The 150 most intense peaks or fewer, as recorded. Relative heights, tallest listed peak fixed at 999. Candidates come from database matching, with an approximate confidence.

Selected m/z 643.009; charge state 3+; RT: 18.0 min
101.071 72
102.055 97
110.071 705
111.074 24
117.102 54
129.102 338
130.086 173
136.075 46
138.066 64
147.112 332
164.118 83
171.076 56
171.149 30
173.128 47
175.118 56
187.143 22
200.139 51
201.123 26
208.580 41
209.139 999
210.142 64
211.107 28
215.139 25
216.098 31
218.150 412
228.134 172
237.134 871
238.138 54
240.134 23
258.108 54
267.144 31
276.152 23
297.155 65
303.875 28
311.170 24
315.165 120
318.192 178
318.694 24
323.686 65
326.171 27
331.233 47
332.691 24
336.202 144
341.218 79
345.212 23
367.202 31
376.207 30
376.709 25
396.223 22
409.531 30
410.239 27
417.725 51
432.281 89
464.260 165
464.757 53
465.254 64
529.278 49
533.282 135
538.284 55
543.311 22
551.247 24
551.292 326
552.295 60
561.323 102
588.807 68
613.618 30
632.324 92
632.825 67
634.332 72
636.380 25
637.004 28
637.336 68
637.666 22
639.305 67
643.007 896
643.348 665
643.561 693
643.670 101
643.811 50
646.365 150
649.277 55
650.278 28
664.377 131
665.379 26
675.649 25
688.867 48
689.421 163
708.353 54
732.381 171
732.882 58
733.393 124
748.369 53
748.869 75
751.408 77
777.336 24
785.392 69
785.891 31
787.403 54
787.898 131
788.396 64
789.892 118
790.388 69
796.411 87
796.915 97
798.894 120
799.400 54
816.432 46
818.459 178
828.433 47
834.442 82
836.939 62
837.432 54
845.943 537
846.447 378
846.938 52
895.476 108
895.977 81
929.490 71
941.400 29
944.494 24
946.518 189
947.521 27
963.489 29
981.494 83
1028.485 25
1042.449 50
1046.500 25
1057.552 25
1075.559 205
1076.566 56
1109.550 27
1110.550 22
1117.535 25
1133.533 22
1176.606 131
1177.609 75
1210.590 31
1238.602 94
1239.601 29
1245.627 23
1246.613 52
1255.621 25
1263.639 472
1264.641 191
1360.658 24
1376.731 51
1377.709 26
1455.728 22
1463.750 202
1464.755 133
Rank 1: HVVQSISTQ[Deamidated]QEKETIAK 0.99
PTMs: deamidation on Q9 | Chemical formula: C82H139N23O30 | Theoretical neutral mass: 1926.0058 Da | Share of listed intensity explained: 80% | Bonds covered: 16 of 16 | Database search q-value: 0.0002 | From protein: ATP synthase peripheral stalk subunit b, mitochondrial (ATP5PB, P24539) | Protein positions: 222-238 | Measured neutral mass: 1926.005 Da | Stretches of unproven order: none
Assignments: 101.071: imm. Q | 102.055: imm. E | 110.071: imm. H | 111.074: imm. H+i | 129.102: y1-H2O | 130.086: y1-NH3 | 147.112: y1 | 187.143: int TI-CO | 200.139: y2-H2O | 201.123: y2-NH3 | 209.139: a2 | 210.142: a2+i | 215.139: int TI | 216.098: int QS | 218.150: y2 | 228.134: int VQ | 237.134: b2 | 238.138: b2+i | 258.108: int Q[Deamidated]Q | 267.144: b5-H2O^2 | 276.152: b5^2 | 297.155: int VQS-H2O | 315.165: int VQS | 318.192: b3-H2O | 323.686: b6-H2O^2 | 331.233: y3 | 332.691: b6^2 | 336.202: b3 | 345.212: y6^2 | 367.202: b7-H2O^2 | 376.207: b7^2 | 376.709: b7^2+i | 417.725: b8-H2O^2 | 432.281: y4 | 464.260: b4 | 465.254: y8-NH3^2 | 529.278: y9-H2O^2 | 533.282: b5-H2O | 538.284: y9^2 | 543.311: y5-H2O | 551.292: b5 | 552.295: b5+i | 561.323: y5 | 588.807: y10^2 | 632.324: y11^2 | 632.825: y11^2+i | 636.380: a6 | 637.004: prec-H2O^3 | 637.336: prec-NH3^3 | 637.666: prec-NH3^3+i | 643.007: prec^3 | 646.365: b6-H2O | 664.377: b6 | 665.379: b6+i | 688.867: y12^2 | 689.421: y6 | 732.381: y13^2 | 732.882: y13^2+i | 733.393: b7-H2O | 748.369: b13^2 | 748.869: b13^2+i | 751.408: b7 | 787.403: y14-H2O^2 | 787.898: y14-NH3^2 | 788.396: y14-NH3^2+i | 789.892: b14-H2O^2 | 790.388: b14-H2O^2+i | 796.411: y14^2 | 796.915: y14^2+i | 798.894: b14^2 | 799.400: b14^2+i | 818.459: y7 | 834.442: b8-H2O | 836.939: y15-H2O^2 | 845.943: y15^2 | 846.447: y15^2+i | 895.476: y16^2 | 895.977: y16^2+i | 929.490: y8-NH3 | 946.518: y8 | 947.521: y8+i | 963.489: b9-H2O | 981.494: b9 | 1057.552: y9-H2O | 1075.559: y9 | 1076.566: y9+i | 1109.550: b10 | 1110.550: b10+i | 1176.606: y10 | 1177.609: y10+i | 1238.602: b11 | 1239.601: b11+i | 1245.627: y11-H2O | 1246.613: y11-NH3 | 1263.639: y11 | 1264.641: y11+i | 1376.731: y12 | 1463.750: y13 | 1464.755: y13+i

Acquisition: Derived from Homo sapiens. Conditions of this sample: material: right atrium biopsy; clinical group: mitral valve regurgitation; fraction: 8. The proteins underwent trypsin digestion. Acquired on Q Exactive with HCD.